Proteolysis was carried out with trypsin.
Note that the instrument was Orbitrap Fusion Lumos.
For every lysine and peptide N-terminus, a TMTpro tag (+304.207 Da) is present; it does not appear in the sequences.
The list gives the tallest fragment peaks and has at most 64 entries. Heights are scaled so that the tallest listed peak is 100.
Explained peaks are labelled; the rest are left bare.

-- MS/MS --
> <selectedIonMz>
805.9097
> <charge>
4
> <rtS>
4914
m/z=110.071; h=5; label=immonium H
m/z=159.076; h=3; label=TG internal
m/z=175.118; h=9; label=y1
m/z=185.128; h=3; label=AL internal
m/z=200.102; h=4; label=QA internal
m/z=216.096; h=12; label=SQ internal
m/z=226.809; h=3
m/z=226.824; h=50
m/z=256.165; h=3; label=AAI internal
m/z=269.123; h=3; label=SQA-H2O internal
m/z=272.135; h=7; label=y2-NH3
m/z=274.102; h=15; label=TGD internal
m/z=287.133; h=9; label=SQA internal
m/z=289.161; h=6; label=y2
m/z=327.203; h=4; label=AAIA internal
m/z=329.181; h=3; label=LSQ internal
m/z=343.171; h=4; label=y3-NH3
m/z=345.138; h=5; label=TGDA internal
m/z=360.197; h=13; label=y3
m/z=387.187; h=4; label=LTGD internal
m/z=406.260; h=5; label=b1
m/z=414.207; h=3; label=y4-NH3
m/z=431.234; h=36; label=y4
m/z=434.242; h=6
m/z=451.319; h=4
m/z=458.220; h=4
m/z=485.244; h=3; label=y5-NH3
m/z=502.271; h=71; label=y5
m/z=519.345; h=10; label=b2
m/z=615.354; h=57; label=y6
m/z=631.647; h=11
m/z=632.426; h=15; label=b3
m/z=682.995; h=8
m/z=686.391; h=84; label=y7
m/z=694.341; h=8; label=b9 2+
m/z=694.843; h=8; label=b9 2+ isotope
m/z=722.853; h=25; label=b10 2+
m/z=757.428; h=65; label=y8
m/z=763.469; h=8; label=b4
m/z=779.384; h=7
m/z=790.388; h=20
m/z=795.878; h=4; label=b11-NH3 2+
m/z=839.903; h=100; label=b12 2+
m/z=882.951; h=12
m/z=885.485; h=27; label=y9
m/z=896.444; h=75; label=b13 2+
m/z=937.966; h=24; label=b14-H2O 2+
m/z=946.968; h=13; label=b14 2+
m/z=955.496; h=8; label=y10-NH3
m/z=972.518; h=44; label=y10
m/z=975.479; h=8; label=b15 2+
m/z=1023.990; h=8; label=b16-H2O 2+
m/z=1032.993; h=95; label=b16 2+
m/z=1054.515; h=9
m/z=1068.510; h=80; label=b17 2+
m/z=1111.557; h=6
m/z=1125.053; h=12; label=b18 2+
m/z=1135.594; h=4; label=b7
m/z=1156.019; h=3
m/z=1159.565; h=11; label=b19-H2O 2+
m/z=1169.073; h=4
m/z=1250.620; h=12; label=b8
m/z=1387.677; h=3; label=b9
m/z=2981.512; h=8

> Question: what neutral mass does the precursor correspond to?
That works out to 3219.610 Da: (m/z − 1.00728) × 4.

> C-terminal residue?
R, arginine.

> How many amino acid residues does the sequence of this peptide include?
It has 28 residues.

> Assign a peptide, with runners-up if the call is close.
TLLMDEQDHGYALTGDALSQAAIAAANR
Match probability: 0.99

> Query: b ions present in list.
b1, b2, b3, b4, b7, b8, b9, b10, b12, b13, b14, b15, b16, b17 and b18.